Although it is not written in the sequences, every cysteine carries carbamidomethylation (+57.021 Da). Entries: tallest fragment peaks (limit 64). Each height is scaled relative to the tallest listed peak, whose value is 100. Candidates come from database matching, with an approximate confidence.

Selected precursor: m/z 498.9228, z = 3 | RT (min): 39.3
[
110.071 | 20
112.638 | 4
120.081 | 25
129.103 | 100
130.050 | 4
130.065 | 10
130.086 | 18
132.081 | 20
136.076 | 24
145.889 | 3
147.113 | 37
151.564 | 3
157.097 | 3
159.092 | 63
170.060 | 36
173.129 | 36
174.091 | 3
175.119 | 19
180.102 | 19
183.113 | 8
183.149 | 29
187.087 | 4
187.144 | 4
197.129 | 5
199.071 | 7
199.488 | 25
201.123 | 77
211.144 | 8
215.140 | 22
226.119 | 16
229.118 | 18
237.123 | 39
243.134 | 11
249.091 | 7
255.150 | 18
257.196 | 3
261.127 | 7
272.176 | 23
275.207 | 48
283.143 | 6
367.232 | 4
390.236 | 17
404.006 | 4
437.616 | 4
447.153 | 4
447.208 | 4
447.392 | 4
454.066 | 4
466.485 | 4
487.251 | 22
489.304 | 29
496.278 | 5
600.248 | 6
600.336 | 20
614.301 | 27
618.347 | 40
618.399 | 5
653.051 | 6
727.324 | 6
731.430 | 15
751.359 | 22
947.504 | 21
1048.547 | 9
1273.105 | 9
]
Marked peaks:
147.113	y1 +K
275.207	y2 +K
390.236	y3 +D
489.304	y4 +V
618.347	y5 +E
731.430	y6 +I
947.504	y8 +SE
1048.547	y9 +T
447.208	b3 +WLM[Oxidation]
129.103	y1-H2O
130.086	y1-NH3
257.196	y2-H2O
600.336	y5-H2O
272.176	a2
159.092	Imm-W
Peptide call: WLM[Oxidation]TSEIEVDKK
Assignment confidence: firm, 99%
PTMs: oxidation on M3
Share of listed intensity explained: 40%
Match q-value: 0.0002
Protein: Voltage-dependent anion-selective channel,putative (G4M1U8)
Organism: Schistosoma mansoni
Neutral mass: 1493.747 Da
Order taken from the database: W1-M3, S5-E6

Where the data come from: The sample was obtained from Schistosoma mansoni. Recorded for this sample: material: esophageal fragment; time: adult, 45 days after mouse infection. The proteins were cleaved with trypsin.